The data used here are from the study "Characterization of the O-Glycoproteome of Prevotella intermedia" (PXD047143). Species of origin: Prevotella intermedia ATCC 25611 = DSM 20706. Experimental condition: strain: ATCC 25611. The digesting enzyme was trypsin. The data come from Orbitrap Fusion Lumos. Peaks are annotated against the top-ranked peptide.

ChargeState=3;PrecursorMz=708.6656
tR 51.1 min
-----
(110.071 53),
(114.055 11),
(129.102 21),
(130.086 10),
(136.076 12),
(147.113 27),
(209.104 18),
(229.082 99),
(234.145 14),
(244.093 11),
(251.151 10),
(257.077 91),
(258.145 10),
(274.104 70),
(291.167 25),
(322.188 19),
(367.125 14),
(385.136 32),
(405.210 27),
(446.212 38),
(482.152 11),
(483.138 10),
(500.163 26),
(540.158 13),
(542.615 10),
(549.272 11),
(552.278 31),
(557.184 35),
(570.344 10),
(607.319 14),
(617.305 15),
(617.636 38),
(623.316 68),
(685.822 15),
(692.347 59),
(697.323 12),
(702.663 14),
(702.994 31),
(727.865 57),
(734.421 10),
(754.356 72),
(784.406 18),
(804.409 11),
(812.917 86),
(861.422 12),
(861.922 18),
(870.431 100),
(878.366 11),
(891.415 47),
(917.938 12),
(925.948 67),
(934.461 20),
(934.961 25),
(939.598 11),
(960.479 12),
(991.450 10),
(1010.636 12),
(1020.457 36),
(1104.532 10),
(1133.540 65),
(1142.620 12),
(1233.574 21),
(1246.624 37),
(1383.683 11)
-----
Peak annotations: [(110.071, "imm H"), (114.055, "a1"), (129.102, "y1-H2O"), (130.086, "y1-NH3"), (147.113, "y1"), (209.104, "AH internal"), (229.082, "a2"), (234.145, "y2"), (244.093, "DQ internal"), (251.151, "HL internal"), (257.077, "b2"), (291.167, "y3"), (322.188, "LAH internal"), (367.125, "b3-H2O"), (385.136, "b3"), (405.210, "y4"), (446.212, "y8²⁺"), (482.152, "b4-H2O"), (483.138, "b4-NH3"), (500.163, "b4"), (540.158, "b5-NH3"), (552.278, "y5"), (557.184, "b5"), (623.316, "y6"), (685.822, "b12²⁺"), (692.347, "y12²⁺"), (702.663, "parent-H2O³⁺"), (702.994, "parent-NH3³⁺"), (727.865, "y13²⁺"), (754.356, "y7"), (784.406, "y14²⁺"), (804.409, "y15-NH3²⁺"), (812.917, "y15²⁺"), (861.422, "y16-H2O²⁺"), (861.922, "y16-NH3²⁺"), (870.431, "y16²⁺"), (878.366, "b8"), (891.415, "y8"), (925.948, "y17-NH3²⁺"), (934.461, "y17²⁺"), (934.961, "y17²⁺+i"), (991.450, "b9"), (1020.457, "y9"), (1104.532, "b10"), (1133.540, "y10"), (1233.574, "b11"), (1246.624, "y11"), (1383.683, "y12")]
Peptide: [Delta:H(2)C(2)]-DDQDGLAHLLEHMAFNGSK (40%)
Neutral mass: 2122.975 Da